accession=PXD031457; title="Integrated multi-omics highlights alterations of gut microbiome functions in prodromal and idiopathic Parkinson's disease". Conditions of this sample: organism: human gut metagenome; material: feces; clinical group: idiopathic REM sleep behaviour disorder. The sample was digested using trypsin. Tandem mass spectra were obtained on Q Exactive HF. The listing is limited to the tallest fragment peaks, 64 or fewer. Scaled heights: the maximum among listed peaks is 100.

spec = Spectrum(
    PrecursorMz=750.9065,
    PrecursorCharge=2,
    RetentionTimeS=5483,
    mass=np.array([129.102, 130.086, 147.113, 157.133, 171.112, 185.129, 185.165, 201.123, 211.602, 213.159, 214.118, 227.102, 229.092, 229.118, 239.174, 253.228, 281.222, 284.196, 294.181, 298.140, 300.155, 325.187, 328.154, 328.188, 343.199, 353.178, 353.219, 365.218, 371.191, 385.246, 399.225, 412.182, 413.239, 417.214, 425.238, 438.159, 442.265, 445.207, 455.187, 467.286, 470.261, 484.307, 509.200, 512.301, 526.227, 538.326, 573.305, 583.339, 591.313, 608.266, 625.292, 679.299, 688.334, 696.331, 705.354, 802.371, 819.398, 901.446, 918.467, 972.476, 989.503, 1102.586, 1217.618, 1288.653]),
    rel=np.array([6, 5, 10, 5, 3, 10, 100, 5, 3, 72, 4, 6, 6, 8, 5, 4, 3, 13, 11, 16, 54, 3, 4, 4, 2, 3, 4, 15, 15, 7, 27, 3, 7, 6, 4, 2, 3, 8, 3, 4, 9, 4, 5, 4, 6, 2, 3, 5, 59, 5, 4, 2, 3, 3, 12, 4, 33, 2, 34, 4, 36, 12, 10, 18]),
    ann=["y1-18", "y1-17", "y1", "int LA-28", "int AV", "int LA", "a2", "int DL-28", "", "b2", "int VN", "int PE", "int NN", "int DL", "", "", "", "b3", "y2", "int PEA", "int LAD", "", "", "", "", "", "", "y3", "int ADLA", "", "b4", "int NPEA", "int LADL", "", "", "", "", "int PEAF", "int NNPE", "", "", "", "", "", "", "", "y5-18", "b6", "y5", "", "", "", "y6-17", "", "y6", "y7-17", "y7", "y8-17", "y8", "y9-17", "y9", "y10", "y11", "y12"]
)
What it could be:
* VLADLAVNNPEAFK 99%
Chemical formula: C68H109N17O21
Theoretical neutral mass: 1499.7984 Da
Error: +0.0 ppm
Intensity explained: 86%
Observed mass: 1499.798 Da